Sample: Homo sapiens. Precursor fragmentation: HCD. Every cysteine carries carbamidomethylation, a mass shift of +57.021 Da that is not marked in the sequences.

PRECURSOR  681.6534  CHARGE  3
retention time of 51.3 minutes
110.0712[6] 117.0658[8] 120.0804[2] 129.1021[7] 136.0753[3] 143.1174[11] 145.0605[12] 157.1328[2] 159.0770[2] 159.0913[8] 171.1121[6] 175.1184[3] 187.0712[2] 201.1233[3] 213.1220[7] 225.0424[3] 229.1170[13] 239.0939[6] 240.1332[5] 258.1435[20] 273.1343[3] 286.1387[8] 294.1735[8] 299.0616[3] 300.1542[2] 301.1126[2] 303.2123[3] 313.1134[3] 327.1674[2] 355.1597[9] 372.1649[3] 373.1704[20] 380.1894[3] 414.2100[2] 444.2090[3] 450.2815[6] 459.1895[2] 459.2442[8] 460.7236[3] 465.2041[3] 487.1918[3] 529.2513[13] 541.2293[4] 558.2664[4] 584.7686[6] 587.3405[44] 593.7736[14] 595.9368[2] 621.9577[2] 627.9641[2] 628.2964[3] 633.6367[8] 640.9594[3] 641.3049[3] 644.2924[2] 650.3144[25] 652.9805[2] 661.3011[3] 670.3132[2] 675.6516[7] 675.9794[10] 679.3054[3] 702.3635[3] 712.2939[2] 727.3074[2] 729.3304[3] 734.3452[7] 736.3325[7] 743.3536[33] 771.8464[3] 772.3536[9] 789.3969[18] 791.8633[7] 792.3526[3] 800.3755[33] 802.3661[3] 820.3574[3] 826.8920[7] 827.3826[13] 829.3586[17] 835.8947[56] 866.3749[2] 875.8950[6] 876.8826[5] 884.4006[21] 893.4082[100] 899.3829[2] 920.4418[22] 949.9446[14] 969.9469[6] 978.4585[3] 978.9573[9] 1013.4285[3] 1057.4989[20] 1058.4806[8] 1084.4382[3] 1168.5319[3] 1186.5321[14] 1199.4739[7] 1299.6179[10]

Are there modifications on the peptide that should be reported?
No.

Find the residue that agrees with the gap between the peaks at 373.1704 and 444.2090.
For a gap of 71.0386, the match is alanine (A), with residue mass 71.0371.

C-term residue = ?
Residue: lysine (K).

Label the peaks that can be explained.
303.21 (y2), 450.28 (y3), 587.34 (y4), 294.17 (y4^2+), 702.36 (y5), 789.40 (y6), 920.44 (y7), 460.72 (y7^2+), 1057.50 (y8), 529.25 (y8^2+), 1186.53 (y9), 593.77 (y9^2+), 1299.62 (y10), 650.31 (y10^2+), 743.35 (y11^2+), 800.38 (y12^2+), 835.89 (y13^2+), 893.41 (y14^2+), 595.94 (y14^3+), 949.94 (y15^2+), 633.64 (y15^3+), 978.46 (y16^2+), 145.06 (b2), 258.14 (b3), 373.17 (b4), 444.21 (b5), 129.10 (y1-18), 1168.53 (y9-18), 584.77 (y9-18^2+), 641.30 (y10-18^2+), 734.35 (y11-18^2+), 791.86 (y12-17^2+), 826.89 (y13-18^2+), 827.38 (y13-17^2+), 884.40 (y14-18^2+), 969.95 (y16-17^2+), 240.13 (b3-18), 355.16 (b4-18), 541.23 (b6-17), 727.31 (b7-17), 117.07 (a2), 675.65 (parent-18^3+), 675.98 (parent-17^3+), 143.12 (int. GL-28), 159.08 (int. DA-28), 171.11 (int. GL), 187.07 (int. DA), 201.12 (int. LD-28), 229.12 (int. LD), 286.14 (int. GLD), 300.15 (int. LDA), 301.11 (int. DAN), 372.16 (int. ANW), 380.19 (int. LEH), 414.21 (int. NWL), 487.19 (int. DANW), 110.07 (immonium H), 120.08 (immonium F), 159.09 (immonium W)

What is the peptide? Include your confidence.
#1 SGLDANWLEHMSDHFRK | 99%